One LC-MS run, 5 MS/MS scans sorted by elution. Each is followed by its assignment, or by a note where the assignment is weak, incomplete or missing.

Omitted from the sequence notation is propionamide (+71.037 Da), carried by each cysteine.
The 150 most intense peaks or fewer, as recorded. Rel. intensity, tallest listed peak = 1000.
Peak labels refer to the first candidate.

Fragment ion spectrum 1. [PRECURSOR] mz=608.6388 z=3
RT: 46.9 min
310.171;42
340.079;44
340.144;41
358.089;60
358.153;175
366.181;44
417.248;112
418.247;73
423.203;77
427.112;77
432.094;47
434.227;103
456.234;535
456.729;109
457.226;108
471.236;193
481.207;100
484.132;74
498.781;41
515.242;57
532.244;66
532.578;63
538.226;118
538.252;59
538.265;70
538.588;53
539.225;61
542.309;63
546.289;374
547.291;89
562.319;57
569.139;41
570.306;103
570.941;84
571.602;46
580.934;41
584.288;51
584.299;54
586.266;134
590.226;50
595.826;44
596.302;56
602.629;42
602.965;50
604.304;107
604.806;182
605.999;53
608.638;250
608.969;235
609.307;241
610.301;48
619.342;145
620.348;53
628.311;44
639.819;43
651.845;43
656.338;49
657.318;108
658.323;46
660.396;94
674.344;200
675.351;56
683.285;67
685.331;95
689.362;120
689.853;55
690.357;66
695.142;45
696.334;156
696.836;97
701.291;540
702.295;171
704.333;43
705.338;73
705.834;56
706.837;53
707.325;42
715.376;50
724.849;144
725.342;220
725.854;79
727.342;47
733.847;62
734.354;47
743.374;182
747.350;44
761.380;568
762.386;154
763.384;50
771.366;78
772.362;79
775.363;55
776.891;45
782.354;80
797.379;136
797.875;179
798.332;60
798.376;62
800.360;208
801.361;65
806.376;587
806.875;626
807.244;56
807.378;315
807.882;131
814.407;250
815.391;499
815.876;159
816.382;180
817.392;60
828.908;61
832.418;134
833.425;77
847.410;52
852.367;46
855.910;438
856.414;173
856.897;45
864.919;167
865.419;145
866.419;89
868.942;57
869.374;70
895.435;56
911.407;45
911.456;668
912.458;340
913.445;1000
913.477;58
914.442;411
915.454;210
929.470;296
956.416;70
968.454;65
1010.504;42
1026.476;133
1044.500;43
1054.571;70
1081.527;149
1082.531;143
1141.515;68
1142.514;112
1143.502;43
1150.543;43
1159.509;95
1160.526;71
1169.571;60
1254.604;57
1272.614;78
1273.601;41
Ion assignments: -
Putative peptide: none found
Precursor neutral mass: 1822.895 Da

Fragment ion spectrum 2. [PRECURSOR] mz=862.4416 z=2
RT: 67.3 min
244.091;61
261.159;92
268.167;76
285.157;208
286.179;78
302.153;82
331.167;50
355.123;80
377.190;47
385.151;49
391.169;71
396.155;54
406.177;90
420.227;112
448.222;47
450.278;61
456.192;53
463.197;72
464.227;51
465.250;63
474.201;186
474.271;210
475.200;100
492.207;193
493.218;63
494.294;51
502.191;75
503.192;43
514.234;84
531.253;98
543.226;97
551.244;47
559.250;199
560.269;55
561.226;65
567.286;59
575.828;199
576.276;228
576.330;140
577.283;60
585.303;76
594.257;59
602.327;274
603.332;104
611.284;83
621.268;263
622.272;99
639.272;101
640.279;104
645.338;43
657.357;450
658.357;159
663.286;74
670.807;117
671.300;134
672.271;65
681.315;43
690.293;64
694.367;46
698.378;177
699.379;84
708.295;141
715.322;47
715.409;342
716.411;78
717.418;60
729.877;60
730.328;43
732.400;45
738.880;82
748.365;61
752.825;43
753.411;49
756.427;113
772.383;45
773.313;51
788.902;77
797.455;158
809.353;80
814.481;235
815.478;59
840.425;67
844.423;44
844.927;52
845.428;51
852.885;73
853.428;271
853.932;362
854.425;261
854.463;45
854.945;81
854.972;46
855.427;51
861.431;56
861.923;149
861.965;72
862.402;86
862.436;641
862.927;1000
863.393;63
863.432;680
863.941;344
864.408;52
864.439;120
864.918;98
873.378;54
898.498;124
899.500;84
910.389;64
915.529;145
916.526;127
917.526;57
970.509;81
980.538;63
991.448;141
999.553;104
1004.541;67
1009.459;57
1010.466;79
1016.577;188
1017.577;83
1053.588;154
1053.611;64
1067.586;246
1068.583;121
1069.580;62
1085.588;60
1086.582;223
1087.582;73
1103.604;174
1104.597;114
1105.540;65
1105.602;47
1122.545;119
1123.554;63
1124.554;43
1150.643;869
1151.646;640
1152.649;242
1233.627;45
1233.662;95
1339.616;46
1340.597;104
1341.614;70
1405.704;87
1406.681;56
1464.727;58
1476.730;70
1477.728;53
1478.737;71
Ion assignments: 261.159 (y2), 474.271 (y4), 602.327 (y5), 715.409 (y6), 814.481 (y7), 915.529 (y8), 1016.577 (y9), 1103.604 (y10), 788.902 (y15^2+), 302.153 (b3), 474.201 (b5), 621.268 (b6), 708.295 (b7), 809.353 (b8), 910.389 (b9), 1009.459 (b10), 1122.545 (b11), 585.303 (y5-NH3), 698.378 (y6-NH3), 797.455 (y7-NH3), 898.498 (y8-NH3), 999.553 (y9-NH3), 1085.588 (y10-H2O), 1086.582 (y10-NH3), 1233.662 (y11-NH3), 1405.704 (y13-NH3), 1476.730 (y14-NH3), 738.880 (y14-NH3^2+), 456.192 (b5-H2O), 690.293 (b7-H2O), 991.448 (b10-H2O), 853.428 (precursor-H2O^2+), 853.932 (precursor-NH3^2+), 862.436 (precursor^2+), 244.091 (int(AGD)), 475.200 (b5 isotope), 603.332 (y5 isotope), 622.272 (b6 isotope), 699.379 (y6-NH3 isotope), 716.411 (y6 isotope), 717.418 (y6 2nd isotope), 815.478 (y7 isotope), 899.500 (y8-NH3 isotope), 916.526 (y8 isotope), 917.526 (y8 2nd isotope), 1017.577 (y9 isotope), 1087.582 (y10-NH3 isotope), 1123.554 (b11 isotope), 1124.554 (b11 2nd isotope), 1477.728 (y14-NH3 isotope), 1478.737 (y14-NH3 2nd isotope)
Putative peptide: FT[Dehydrated]AGDFSTTVIQNVNK, probability 45% / FTAGD[Dehydrated]FSTTVIQNVNK, probability 30% / FTAGDFS[Dehydrated]TTVIQNVNK, probability 15%
Precursor neutral mass: 1722.869 Da

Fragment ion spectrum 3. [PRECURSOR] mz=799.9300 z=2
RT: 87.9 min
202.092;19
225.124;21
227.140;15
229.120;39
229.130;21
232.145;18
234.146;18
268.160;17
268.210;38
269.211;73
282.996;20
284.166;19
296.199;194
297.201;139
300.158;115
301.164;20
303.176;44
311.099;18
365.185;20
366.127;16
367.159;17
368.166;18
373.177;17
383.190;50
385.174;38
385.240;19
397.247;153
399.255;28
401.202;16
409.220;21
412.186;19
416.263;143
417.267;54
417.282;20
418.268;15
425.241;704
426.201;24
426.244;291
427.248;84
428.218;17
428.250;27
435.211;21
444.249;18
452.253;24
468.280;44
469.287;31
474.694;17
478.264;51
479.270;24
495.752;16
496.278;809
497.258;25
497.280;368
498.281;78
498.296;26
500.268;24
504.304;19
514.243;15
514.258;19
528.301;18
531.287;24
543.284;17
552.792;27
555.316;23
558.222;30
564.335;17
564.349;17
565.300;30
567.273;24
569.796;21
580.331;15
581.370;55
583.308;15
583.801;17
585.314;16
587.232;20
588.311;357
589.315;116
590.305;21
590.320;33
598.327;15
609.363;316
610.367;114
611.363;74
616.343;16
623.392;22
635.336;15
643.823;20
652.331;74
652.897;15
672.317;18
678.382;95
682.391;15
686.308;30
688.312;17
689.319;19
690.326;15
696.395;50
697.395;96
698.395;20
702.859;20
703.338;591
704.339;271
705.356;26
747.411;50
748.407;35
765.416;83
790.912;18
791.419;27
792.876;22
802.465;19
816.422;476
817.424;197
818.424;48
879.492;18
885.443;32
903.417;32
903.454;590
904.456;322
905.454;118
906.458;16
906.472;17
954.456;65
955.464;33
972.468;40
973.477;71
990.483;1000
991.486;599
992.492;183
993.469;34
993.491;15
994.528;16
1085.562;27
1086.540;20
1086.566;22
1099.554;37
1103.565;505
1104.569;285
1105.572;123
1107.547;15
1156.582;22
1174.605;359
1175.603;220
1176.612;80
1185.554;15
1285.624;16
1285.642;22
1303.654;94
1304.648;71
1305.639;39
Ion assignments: -
Putative peptide: unidentified
Precursor neutral mass: 1597.845 Da

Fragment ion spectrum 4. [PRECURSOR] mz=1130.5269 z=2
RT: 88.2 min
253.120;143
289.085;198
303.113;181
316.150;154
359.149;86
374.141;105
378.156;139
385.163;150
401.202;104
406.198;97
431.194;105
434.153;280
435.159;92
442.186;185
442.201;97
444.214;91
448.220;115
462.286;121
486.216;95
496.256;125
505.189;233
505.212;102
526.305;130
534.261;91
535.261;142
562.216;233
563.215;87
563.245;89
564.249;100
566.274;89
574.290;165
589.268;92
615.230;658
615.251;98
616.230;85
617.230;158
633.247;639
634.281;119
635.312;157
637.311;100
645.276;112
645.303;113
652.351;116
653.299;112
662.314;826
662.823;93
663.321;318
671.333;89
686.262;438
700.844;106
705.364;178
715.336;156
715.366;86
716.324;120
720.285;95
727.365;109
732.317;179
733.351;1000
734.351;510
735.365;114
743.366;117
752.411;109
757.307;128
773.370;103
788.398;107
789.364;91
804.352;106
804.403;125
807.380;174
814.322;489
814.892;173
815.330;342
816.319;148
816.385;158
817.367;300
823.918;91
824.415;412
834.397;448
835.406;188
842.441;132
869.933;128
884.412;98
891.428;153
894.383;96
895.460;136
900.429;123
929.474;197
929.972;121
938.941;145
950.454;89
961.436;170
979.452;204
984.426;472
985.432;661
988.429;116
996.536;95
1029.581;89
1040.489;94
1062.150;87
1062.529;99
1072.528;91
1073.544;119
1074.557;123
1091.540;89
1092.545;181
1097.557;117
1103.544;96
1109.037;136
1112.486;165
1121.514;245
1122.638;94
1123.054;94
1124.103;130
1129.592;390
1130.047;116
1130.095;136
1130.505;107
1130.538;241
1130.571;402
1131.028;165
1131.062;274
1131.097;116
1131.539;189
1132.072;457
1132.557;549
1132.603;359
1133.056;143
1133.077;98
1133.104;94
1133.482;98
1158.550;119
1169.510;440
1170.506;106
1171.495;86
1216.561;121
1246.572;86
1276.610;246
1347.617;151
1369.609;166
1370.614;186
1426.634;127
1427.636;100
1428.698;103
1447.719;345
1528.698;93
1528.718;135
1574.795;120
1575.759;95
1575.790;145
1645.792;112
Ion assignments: 253.120 (y2), 615.230 (y5), 686.262 (y6), 757.307 (y7), 814.322 (y8), 984.426 (y10), 1112.486 (y11), 1169.510 (y12), 1369.609 (y14), 1426.634 (y15), 448.220 (b4), 563.245 (b5), 662.314 (b6), 733.351 (b7), 834.397 (b8), 891.428 (b9), 1091.540 (b11), 1276.610 (b13), 1574.795 (b17), 1645.792 (b18), 431.194 (b4-NH3), 645.276 (b6-NH3), 715.336 (b7-H2O), 716.324 (b7-NH3), 816.385 (b8-H2O), 817.367 (b8-NH3), 961.436 (b10-NH3), 1073.544 (b11-H2O), 1428.698 (b15-H2O), 1121.514 (precursor-H2O^2+), 303.113 (int(ACG)), 316.150 (int(TDV)), 434.153 (int(ACGM)), 435.159 (int(ACGM) isotope), 616.230 (y5 isotope), 663.321 (b6 isotope), 734.351 (b7 isotope), 815.330 (y8 isotope), 835.406 (b8 isotope), 1074.557 (b11-H2O isotope), 1170.506 (y12 isotope), 1370.614 (y14 isotope), 1427.636 (y15 isotope), 1575.790 (b17 isotope)
Putative peptide: QAFTDVATGSLGQGLGAACGMAY, probability 99%
Mods: only the fixed ones
Calculated mass: 2259.0300 Da
Matched intensity: 40%
Precursor neutral mass: 2259.039 Da

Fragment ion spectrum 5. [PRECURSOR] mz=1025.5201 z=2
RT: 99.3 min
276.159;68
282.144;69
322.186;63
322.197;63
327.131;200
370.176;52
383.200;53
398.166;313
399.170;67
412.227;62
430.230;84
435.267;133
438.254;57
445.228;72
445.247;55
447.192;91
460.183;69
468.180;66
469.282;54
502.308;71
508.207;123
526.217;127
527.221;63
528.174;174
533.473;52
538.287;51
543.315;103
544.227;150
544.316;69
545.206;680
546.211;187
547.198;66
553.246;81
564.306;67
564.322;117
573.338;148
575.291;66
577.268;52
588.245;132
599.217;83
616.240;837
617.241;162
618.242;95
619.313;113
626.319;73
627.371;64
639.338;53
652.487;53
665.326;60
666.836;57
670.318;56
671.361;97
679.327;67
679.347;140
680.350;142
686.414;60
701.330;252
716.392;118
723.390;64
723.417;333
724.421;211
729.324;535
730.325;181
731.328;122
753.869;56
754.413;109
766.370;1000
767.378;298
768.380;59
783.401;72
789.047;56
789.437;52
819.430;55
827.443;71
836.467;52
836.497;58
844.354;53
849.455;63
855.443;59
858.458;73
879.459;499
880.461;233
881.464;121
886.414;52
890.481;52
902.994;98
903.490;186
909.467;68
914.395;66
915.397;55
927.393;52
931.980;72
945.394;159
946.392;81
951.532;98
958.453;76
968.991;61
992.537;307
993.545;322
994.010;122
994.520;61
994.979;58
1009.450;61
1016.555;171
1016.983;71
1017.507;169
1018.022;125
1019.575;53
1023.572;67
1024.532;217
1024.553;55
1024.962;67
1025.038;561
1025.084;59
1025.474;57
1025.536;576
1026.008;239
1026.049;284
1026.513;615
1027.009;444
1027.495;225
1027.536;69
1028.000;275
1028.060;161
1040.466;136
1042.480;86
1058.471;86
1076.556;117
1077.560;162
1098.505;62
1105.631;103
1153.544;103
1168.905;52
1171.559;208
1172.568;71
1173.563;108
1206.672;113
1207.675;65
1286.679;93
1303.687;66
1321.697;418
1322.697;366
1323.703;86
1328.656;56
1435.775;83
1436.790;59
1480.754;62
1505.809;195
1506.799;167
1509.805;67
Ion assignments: 322.186 (y2), 435.267 (y3), 564.322 (y4), 679.347 (y5), 766.370 (y6), 879.459 (y7), 992.537 (y8), 1105.631 (y9), 1206.672 (y10), 1321.697 (y11), 1505.809 (y13), 545.206 (b5), 616.240 (b6), 729.324 (b7), 844.354 (b8), 945.394 (b9), 1058.471 (b10), 1171.559 (b11), 1303.687 (y11-H2O), 528.174 (b5-NH3), 599.217 (b6-NH3), 927.393 (b9-H2O), 1040.466 (b10-H2O), 1153.544 (b11-H2O), 588.245 (a6), 701.330 (a7), 1016.983 (precursor-NH3^2+), 546.211 (b5 isotope), 617.241 (b6 isotope), 618.242 (b6 2nd isotope), 730.325 (b7 isotope), 731.328 (b7 2nd isotope), 767.378 (y6 isotope), 768.380 (y6 2nd isotope), 880.461 (y7 isotope), 881.464 (y7 2nd isotope), 946.392 (b9 isotope), 993.545 (y8 isotope), 1172.568 (b11 isotope), 1207.675 (y10 isotope), 1322.697 (y11 isotope), 1323.703 (y11 2nd isotope)
Putative peptide: [Formyl]-ANEAMAIDTLLISDELFR, probability 80%
Precursor neutral mass: 2049.026 Da

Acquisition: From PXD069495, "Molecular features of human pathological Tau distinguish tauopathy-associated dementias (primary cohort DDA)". Source species: Homo sapiens. Recorded for this sample: material: cerebral cortex; clinical group: chronic traumatic encephalopathy; extract: sarkosyl-insoluble fraction. The proteins had been digested by trypsin. Mass spectrometer used: timsTOF Pro.